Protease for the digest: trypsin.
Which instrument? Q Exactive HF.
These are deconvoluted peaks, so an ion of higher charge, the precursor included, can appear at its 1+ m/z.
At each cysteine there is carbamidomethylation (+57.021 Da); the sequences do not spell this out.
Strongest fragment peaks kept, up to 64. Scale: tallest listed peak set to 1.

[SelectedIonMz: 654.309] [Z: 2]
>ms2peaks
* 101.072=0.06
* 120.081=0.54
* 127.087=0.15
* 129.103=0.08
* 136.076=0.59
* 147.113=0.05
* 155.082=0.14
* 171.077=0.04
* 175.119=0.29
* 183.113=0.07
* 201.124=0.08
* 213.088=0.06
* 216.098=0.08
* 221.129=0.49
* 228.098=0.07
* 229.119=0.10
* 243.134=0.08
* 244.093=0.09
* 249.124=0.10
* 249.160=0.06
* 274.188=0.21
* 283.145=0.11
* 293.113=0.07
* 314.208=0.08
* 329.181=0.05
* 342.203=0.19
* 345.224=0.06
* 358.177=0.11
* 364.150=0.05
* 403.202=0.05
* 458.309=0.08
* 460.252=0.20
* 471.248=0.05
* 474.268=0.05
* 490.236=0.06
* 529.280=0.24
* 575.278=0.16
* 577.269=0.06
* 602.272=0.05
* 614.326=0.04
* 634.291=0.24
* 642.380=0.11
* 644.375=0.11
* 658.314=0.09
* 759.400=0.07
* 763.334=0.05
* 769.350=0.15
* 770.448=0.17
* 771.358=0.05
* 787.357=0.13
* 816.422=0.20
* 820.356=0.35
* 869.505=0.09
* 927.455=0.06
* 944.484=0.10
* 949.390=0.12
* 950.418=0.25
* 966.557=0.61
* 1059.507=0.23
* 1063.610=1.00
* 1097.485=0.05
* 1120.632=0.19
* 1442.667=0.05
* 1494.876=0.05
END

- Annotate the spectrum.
  175.119: y1
345.224: y3
458.309: y4
644.375: y6
759.400: y7
816.422: y8
944.484: y9
1059.507: y10
249.124: b2
364.150: b3
927.455: y9-NH3
221.129: a2
101.072: immonium Q
120.081: immonium F

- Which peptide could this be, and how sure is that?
  TFDQGDGELGLR (90%)

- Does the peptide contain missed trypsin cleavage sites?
  None present.